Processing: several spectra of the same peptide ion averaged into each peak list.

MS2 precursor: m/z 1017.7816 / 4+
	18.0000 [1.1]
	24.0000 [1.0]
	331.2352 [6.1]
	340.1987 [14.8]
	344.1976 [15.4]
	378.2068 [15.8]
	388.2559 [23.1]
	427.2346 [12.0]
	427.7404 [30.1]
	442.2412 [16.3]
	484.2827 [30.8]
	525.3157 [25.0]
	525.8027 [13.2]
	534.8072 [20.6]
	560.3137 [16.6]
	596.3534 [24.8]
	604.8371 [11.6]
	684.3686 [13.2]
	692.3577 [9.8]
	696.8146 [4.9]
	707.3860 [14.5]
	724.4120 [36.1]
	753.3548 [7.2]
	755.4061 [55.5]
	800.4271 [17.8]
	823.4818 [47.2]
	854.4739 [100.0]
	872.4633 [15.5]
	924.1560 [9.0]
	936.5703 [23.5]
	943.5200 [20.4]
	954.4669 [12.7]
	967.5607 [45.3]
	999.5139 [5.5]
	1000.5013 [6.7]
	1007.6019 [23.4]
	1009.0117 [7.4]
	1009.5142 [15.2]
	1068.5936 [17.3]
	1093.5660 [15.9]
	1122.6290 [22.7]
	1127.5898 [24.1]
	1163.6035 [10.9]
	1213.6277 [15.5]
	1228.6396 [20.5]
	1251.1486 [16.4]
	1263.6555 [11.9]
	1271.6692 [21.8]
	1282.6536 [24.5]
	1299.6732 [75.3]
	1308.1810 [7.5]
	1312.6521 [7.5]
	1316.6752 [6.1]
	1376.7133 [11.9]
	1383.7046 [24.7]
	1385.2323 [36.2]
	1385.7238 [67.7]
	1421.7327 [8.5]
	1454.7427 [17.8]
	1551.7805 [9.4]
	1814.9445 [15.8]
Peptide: RVADELAVITC[Carbamidomethyl]APFVTAPNKFEALATC[Carbamidomethyl]DALVQAHGALK
Confidence in the match: near certain
Could also be: nothing close
PTMs: carbamidomethylation on C11 and carbamidomethylation on C27
Molecular formula: C180H291N49O54S2
Backbone bonds with an ion: 24 of 37
From protein: Fumarate hydratase class II (fumC, P05042)
Residues: 245-282
Taxon: Escherichia coli
Order not fixed by the main ion series: R1-D4, E5-L6, P13-V15, P18-A23, A36-K38
Annotation: y(3)+ = 331.24; PNK internal = 340.20; PFV internal = 344.20; b(7)++ = 378.21; y(4)+ = 388.26; b(8)++ = 427.74; b(4)+ = 442.24; b(9)++ = 484.28; y(5)+ = 525.32; b(10)-H2O++ = 525.80; b(10)++ = 534.81; y(6)+ = 596.35; b(6)+ = 684.37; y(13)++ = 692.36; y(7)-NH3+ = 707.39; y(7)+ = 724.41; b(7)+ = 755.41; y(8)+ = 823.48; b(8)+ = 854.47; b(16)++ = 872.46; y(9)+ = 936.57; b(9)+ = 967.56; y(10)+ = 1007.60; y(11)+ = 1122.63; y(21)++ = 1127.59; y(23)++ = 1213.63; b(11)+ = 1228.64; b(23)++ = 1251.15; a(12)+ = 1271.67; y(12)+ = 1282.65; b(12)+ = 1299.67; y(26)-NH3++ = 1376.71; y(13)+ = 1383.70; y(26)++ = 1385.23; y(26)++ isotope = 1385.72; y(14)+ = 1454.74; b(17)+ = 1814.94

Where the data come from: organism=Escherichia coli. Which fragmentation method? HCD.